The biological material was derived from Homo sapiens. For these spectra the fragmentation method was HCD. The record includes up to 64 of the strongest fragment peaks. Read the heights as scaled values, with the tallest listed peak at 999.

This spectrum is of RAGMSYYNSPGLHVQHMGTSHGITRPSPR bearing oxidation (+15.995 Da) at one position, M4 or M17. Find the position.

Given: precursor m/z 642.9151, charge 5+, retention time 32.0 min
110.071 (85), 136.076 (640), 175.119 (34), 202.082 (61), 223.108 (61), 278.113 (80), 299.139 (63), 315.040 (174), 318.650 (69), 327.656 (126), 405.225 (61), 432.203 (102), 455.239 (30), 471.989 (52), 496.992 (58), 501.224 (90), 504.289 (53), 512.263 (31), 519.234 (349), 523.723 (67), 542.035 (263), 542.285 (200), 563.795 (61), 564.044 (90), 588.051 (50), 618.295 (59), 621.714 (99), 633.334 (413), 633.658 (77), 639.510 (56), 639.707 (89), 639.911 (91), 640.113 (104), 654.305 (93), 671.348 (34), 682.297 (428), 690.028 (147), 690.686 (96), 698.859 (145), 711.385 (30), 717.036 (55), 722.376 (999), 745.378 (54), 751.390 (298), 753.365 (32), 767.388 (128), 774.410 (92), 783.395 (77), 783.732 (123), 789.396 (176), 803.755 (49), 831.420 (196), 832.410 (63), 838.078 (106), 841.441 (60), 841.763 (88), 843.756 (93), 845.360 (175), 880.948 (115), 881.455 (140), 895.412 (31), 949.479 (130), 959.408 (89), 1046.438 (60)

Localized to M4: RAGM(+15.99)SYYNSPGLHVQHMGTSHGITRPSPR. Checked against b5 at 519.234, b6 at 682.297 and y20^3 at 722.376: M4 fits, no fit for M17.

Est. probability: 99%
Ions assigned: y20^3 722.38, Y immonium 136.08, b6 682.30, y12^2 633.33, b5 519.23, y21^3 751.39, y15^2 831.42, y22^3 789.40, b7 845.36, y19^3 690.03, y13^2 698.86, y16^2+i 881.46, y17^2 949.48, y14^2 767.39, y16^2 880.95, precursor-NH3^5+3i 640.11, b4 432.20, a6 654.31, y23^3 843.76, precursor-NH3^5+2i 639.91, b5-H2O 501.22, b8 959.41, precursor-NH3^5+i 639.71, H immonium 110.07, internal YN 278.11, b9^2 523.72, internal PGLH 405.23, internal NS 202.08, b9 1046.44, precursor-NH3^5 639.51, internal PGLHV 504.29, y1 175.12, b8-CH4SO 895.41, b5-CH4SO 455.24